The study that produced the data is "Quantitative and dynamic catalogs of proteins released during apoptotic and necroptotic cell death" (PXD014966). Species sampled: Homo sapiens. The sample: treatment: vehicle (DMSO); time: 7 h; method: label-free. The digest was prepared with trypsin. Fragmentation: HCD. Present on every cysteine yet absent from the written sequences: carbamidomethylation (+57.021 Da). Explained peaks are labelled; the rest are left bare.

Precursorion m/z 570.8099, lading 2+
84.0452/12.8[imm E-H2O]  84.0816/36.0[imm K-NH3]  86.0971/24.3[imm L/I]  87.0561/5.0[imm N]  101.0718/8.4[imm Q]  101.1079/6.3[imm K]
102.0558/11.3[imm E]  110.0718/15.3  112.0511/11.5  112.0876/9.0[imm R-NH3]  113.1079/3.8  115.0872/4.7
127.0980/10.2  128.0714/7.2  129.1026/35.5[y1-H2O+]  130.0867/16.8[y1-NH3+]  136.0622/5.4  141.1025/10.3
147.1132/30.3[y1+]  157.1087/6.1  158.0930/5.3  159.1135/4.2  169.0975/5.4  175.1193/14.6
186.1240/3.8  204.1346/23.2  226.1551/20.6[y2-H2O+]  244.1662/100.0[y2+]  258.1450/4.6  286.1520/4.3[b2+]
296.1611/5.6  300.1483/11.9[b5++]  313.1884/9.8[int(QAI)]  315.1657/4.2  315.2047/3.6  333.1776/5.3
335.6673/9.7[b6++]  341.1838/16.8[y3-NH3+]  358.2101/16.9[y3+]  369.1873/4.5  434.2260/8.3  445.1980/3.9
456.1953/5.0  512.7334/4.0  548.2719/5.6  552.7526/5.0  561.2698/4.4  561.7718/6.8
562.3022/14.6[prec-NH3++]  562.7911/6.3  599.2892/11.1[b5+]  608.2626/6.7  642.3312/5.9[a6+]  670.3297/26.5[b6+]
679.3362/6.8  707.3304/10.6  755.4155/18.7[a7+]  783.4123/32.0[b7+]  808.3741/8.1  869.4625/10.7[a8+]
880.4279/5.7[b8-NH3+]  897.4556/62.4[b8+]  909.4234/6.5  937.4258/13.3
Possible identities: {"REANQAINPK": 0.99}
Modifications: none
Mass error: +0.5 ppm
Cleavages seen: 6 of 9
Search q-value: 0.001
From protein: Probable ATP-dependent RNA helicase DDX5 (DDX5, P17844)
Residues: 461-470
Measured neutral mass: 1139.605 Da
Termini: one end was not made by the enzyme
Order not shown by the fragments: R1-E2, A3-Q5